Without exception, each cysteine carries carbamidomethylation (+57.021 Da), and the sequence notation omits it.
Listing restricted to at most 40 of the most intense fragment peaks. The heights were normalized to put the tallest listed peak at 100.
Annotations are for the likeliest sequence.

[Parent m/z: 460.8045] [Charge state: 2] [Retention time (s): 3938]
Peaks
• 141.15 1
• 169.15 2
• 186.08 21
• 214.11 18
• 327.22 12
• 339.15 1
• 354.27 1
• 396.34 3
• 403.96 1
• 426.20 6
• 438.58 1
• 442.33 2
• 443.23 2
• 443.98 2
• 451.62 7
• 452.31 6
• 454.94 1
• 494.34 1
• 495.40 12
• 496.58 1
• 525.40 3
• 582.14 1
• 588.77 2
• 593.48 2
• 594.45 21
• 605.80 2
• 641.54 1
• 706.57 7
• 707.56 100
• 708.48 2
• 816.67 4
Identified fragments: 396.34 y4, 495.40 y5 +V, 594.45 y6 +V, 707.56 y7 +L, 214.11 b2 +NV, 327.22 b3 +L, 426.20 b4 +V, 525.40 b5 +V, 186.08 a2, 496.58 y5 iso1, 708.48 y7 iso1
Call: NVLVVGLAK(+8.01) - near certain, 99%
PTMs: a heavy SILAC label on K9 | Molecular formula: C36[13C]6H77N9[15N]2O11 | Error: -0.2 ppm | Matched intensity: 80% | Cleavages seen: 4 of 8 | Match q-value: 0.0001 | From protein: UDP-N-acetylmuramoylalanine--D-glutamate ligase (murD, A6QG83) | Protein positions: 11-19

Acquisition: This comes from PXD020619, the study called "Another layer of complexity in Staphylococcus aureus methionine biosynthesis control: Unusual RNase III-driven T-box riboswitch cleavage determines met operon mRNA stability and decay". Source species: Staphylococcus aureus subsp. aureus str. Newman. Cleaved with trypsin. Dissociation method: CID. Fragments were measured at unit resolution, so match them within 0.5 m/z.